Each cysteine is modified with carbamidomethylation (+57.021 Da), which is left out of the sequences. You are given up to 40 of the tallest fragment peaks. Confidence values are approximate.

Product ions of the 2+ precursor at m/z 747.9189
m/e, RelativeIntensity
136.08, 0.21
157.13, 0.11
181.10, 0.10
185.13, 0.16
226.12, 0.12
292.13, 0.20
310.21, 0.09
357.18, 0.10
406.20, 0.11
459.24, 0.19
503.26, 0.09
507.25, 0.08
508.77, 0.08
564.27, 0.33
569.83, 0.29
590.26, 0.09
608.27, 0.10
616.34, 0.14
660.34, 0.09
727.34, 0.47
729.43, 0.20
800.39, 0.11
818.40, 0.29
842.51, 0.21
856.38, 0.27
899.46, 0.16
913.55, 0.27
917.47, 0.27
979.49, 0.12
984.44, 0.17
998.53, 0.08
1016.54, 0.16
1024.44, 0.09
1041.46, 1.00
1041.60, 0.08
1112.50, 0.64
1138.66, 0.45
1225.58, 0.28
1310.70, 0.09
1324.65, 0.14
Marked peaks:
  503.26 y4+
  616.34 y5+ +L
  729.43 y6+ +L
  842.51 y7+ +L
  913.55 y8+ +A
  1041.60 y9+ +Q
  1138.66 y10+ +P
  569.83 y10++
  1310.70 y12+ +GD
  185.13 b2+ +LA
  357.18 b4+ +GD
  564.27 b6-H2O+
  157.13 a2+
Leading candidate: LAGDPQALLLQAER, probability 99%
Elemental formula: C65H111N19O21 | Theoretical neutral mass: 1493.8202 Da | Mass error: +2.0 ppm | Share of listed intensity explained: 30% | Cleavages seen: 8 of 13 | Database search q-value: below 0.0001 | Precursor neutral mass: 1493.823 Da
Likely also present: YQASGTPLVVIAGQEYGTGSSR [z=3] - b2+ 292.13, y4+ 406.20, y5+ 507.25, b6+ 608.27, y7+ 727.34, b8+ 818.40, y8+ 856.38, b9+ 917.47, y9+ 984.44, b10+ 1016.54, y10+ 1041.46, y11+ 1112.50, y12+ 1225.58, y13+ 1324.65

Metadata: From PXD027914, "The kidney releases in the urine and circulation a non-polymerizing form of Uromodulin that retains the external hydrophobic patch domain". Recorded for this sample: organism: Homo sapiens; method: Orbitrap Fusion Lumos, trypsin digest, EThcD. Protease used: trypsin. Fragmentation used: HCD.